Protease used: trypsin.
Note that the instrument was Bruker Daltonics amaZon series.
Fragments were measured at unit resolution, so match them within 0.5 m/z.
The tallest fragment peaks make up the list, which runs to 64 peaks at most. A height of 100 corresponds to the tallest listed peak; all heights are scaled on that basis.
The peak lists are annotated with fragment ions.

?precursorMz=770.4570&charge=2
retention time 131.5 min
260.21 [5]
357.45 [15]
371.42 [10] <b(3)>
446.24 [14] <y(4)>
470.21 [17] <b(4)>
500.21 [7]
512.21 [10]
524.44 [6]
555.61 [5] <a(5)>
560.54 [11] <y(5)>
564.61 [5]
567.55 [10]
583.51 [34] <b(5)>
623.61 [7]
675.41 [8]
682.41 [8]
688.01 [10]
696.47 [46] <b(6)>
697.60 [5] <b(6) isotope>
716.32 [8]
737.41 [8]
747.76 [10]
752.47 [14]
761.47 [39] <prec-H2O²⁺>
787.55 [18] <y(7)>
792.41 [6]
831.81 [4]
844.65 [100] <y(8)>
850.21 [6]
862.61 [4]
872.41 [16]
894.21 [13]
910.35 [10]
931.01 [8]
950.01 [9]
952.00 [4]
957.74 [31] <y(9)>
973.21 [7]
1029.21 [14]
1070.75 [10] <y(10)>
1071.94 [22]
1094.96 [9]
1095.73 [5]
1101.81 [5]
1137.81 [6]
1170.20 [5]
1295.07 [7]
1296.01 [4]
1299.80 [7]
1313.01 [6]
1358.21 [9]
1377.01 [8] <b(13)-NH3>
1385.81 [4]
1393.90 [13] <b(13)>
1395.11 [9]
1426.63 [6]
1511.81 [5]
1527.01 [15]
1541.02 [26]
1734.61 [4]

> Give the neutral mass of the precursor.
1538.899 Da, calculated as (m/z − 1.00728) × 2.

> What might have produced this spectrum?
1) LQEVIIGNINSIVK: 0.99

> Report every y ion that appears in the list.
y4, y5, y7, y8, y9 and y10.

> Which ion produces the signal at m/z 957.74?
The ion y(9) accounts for m/z 957.74: the last 9 residues (IGNINSIVK), charge 1+.

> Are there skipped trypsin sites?
No missed cleavages.

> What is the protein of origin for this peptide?
4Fe-4S ferredoxin iron-sulfur binding domain-containing protein, DUF4445 (dnl_32640, A0A975B8T6), residues 271 to 284.